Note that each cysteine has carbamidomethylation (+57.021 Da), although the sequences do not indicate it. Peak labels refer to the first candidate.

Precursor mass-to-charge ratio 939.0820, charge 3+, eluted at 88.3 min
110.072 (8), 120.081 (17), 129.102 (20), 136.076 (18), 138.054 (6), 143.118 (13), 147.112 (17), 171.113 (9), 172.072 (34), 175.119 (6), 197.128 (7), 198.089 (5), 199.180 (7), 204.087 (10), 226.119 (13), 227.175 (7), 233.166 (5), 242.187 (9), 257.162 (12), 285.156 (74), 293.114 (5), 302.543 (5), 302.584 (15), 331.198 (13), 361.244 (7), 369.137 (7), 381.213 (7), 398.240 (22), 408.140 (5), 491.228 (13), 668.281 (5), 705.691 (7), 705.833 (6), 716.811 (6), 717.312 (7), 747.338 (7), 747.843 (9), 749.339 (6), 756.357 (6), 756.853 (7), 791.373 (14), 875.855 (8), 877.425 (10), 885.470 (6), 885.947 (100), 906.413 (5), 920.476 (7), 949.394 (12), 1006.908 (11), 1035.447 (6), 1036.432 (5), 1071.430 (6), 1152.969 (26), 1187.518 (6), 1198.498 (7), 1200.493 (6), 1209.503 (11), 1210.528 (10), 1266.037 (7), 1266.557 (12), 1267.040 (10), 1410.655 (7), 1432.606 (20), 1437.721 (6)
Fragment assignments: imm H = 110.07, imm F = 120.08, y1-18 = 129.10, imm Y = 136.08, internal GI-28 = 143.12, y1 = 147.11, internal GI = 171.11, b2 = 172.07, internal IL-28 = 199.18, internal IL = 227.18, a3 = 257.16, b3 = 285.16, internal YE = 293.11, y3 = 331.20, b4-17 = 381.21, b4 = 398.24, internal YED = 408.14, y4 = 491.23, y11(2+) = 668.28, y12(2+) = 716.81, y6-17 = 717.31, y7 = 791.37, y15(2+) = 875.86, y16(2+) = 949.39, y17(2+) = 1006.91, y9 = 1035.45, y18(2+) = 1071.43, y19(2+) = 1152.97, y10 = 1198.50, y20-18(2+) = 1200.49, y20(2+) = 1209.50, y21(2+) = 1266.04, y12 = 1432.61
Peptide: NGILIYEDFGCTPHYEDGKDCPSK - 99%
Molecular formula: C122H179N31O42S2
Theoretical neutral mass: 2814.2265 Da
Mass error: -0.8 ppm
Explained intensity: 58%
Cleavages seen: 16 of 23
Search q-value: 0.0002
Source protein: VWFC domain-containing protein (GEV33_003482, A0A8J6LE50)
Position in protein: 24-47
Organism: Tenebrio molitor
Observed mass: 2814.224 Da

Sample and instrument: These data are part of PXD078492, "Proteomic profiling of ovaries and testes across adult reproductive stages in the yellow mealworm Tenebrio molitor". Species sampled: Tenebrio molitor. Conditions of this sample: material: ovary; time: 1 days post-eclosion. Enzyme used for proteolysis: trypsin. The peptide ions were fragmented by HCD; the mass spectrometer was Q Exactive HF.